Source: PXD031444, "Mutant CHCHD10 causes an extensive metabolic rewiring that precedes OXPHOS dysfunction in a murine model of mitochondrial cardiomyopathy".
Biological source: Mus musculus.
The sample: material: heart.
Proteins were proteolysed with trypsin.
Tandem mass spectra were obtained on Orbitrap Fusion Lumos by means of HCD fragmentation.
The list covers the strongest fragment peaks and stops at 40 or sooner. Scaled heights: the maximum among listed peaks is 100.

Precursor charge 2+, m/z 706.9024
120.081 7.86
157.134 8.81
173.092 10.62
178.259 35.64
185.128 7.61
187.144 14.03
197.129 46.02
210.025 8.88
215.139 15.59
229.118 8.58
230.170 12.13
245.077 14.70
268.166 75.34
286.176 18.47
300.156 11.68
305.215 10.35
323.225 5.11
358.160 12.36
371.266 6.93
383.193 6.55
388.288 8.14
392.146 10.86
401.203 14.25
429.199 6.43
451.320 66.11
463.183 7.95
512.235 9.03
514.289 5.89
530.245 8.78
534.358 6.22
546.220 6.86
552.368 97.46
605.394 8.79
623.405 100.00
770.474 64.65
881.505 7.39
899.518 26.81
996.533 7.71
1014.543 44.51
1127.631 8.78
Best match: ITALDEFATK[+304.2071] (almost certain)
PTMs: a TMTpro tag on K10
Formula: C58[13C]7H106N12[15N]2O20
Calculated monoisotopic mass: 1411.7883 Da
Precursor error: +1.4 ppm
Explained intensity: 87%
Backbone bonds with an ion: 8 of 9
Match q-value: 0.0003
Source protein: Spectrin alpha chain, non-erythrocytic 1 (Sptan1, P16546)
Position in protein: 523-532
Neutral mass: 1411.790 Da
Stretches of unproven order: I1-T2
Peak labels: 120.081 -> immonium F, 157.134 -> int AL-CO, 173.092 -> int TA, 185.128 -> int AL, 187.144 -> a2, 197.129 -> b2-H2O, 215.139 -> b2, 229.118 -> int LD, 245.077 -> int DE, 268.166 -> b3-H2O, 286.176 -> b3, 300.156 -> int ALD, 305.215 -> whole tag, 358.160 -> int LDE, 392.146 -> int DEF, 401.203 -> int TALD, 429.199 -> int ALDE, 451.320 -> y1, 463.183 -> int DEFA, 514.289 -> b5, 534.358 -> y2-H2O, 552.368 -> y2, 605.394 -> y3-H2O, 623.405 -> y3, 770.474 -> y4, 881.505 -> y5-H2O, 899.518 -> y5, 996.533 -> y6-H2O, 1014.543 -> y6, 1127.631 -> y7